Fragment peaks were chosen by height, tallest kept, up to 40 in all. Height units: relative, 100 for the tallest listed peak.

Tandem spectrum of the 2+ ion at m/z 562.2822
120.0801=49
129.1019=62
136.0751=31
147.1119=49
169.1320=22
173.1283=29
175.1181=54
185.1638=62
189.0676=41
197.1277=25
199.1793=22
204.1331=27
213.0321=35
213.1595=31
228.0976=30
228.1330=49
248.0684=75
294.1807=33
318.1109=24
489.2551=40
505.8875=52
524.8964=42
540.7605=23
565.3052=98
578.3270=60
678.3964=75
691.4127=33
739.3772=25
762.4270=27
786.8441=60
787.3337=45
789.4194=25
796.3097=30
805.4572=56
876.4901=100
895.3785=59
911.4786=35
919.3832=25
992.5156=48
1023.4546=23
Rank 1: MGEQLSVFGR, high
PTMs: none
Molecular formula: C48H78N14O15S
Explained intensity: 24%
Cleavages seen: 6 of 9
Source protein: Uncharacterized protein ZK632.12 (ZK632.12, P34657)
Species: Caenorhabditis elegans
Observed mass: 1122.550 Da
Fragment annotation: 120.08 (imm F); 175.12 (y1); 189.07 (b2); 318.11 (b3); 565.31 (y5); 678.40 (y6); 789.42 (y7-NH3); 992.52 (y9)
Probable second peptide in the scan: SC[+57.0215]ANLGNIFK (2+, m/z 562.28): 147.11 (y1); 248.07 (b2); 294.18 (y2); 578.33 (y5); 691.41 (y6); 805.46 (y7); 876.49 (y8)

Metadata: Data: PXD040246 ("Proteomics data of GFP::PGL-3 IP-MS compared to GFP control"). Sampled organism(s): Caenorhabditis elegans. The sample: material: embryos; treatment: heat stress (26 °C); extract: GFP-Trap immunoprecipitation. Digestion was done with trypsin. Which instrument and fragmentation? Orbitrap Exploris 480 and HCD.